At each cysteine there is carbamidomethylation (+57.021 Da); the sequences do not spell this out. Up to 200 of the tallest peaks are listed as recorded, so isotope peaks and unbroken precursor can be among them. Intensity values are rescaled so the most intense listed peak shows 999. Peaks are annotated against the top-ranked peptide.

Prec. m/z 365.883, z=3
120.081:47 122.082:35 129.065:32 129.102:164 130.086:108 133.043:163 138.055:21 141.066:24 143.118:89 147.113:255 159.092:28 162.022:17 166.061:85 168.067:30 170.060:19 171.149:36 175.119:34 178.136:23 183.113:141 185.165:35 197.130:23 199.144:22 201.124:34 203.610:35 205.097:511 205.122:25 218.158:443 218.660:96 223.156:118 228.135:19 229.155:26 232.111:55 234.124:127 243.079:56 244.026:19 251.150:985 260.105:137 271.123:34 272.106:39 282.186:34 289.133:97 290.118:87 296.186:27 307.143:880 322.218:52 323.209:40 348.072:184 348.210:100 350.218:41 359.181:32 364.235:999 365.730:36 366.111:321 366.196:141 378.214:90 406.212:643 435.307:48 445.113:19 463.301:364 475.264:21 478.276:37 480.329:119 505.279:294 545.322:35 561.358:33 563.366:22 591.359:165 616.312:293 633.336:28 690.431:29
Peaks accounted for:
- 147.113: y1 +K
- 307.143: y2 +C
- 406.212: y3 +V
- 203.610: y3(2+)
- 505.279: y4 +V
- 633.336: y5 +Q
- 251.150: b2 +LH
- 364.235: b3 +I
- 463.301: b4 +V
- 591.359: b5 +Q
- 296.186: b5(2+)
- 690.431: b6 +V
- 475.264: b8(2+) +VC
- 129.102: y1-H2O
- 130.086: y1-NH3
- 289.133: y2-H2O
- 290.118: y2-NH3
- 616.312: y5-NH3
- 223.156: a2
- 435.307: a4
- 563.366: a5
- 171.149: VV-CO internal
- 199.144: VV internal
- 228.135: VQ internal
- 232.111: VC-CO internal
- 260.105: VC internal
- 350.218: HIV internal
- 478.276: HIVQ internal
- 133.043: immonium C(cam)
Leading candidate: LHIVQVVCK (confidence 99%)
Modifications: only the fixed ones
Molecular formula: C49H86N14O12S
Calculated monoisotopic mass: 1094.6270 Da
Share of listed intensity explained: 65%
Backbone bonds with an ion: 7 of 8
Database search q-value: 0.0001
From protein: Chloride intracellular channel protein 1 (CLIC1, O00299)
Organism: Homo sapiens
Observed mass: 1094.627 Da
Order taken from the database: L1-H2

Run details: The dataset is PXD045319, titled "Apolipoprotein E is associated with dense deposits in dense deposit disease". Organism of origin: Homo sapiens. FFPE kidney sections; glomeruli laser-microdissected, heat-extracted in Tris/zwittergent, reduced (TCEP), alkylated, trypsin/LysC digested; nanoLC C18 80-min gradient, DDA on Orbitrap Exploris 480 or Q Exactive HF. Sample conditions: material: laser-microdissected glomeruli (FFPE kidney biopsy). The digesting enzyme was trypsin.